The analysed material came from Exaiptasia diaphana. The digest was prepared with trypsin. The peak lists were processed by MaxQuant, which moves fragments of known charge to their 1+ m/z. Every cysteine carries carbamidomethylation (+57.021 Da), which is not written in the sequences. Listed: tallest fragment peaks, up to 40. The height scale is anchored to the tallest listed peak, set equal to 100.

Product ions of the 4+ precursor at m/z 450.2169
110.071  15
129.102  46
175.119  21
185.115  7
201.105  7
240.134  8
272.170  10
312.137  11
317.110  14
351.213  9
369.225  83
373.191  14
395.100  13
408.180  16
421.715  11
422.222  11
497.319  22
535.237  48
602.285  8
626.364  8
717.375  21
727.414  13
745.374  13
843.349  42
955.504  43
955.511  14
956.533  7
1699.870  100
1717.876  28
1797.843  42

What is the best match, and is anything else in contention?
- HGS(ph)RDPIPMTEKPPR [0.99]

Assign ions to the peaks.
110.071 imm. H; 175.119 y1; 185.115 y3^2; 272.170 y2; 317.110 b5^2; 351.213 y3-H2O; 369.225 y3; 373.191 b7-H3PO4^2; 421.715 b8-H3PO4^2; 497.319 y4; 535.237 b5-H3PO4; 602.285 b11-H3PO4^2; 626.364 y5; 727.414 y6; 745.374 b7-H3PO4; 843.349 b7; 955.504 y8; 1797.843 precursor

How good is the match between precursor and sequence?
Expected m/z 450.2171; deviation -0.4 ppm.

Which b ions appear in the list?
b5 and b7.

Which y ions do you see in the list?
y1, y2, y3, y4, y5, y6 and y8.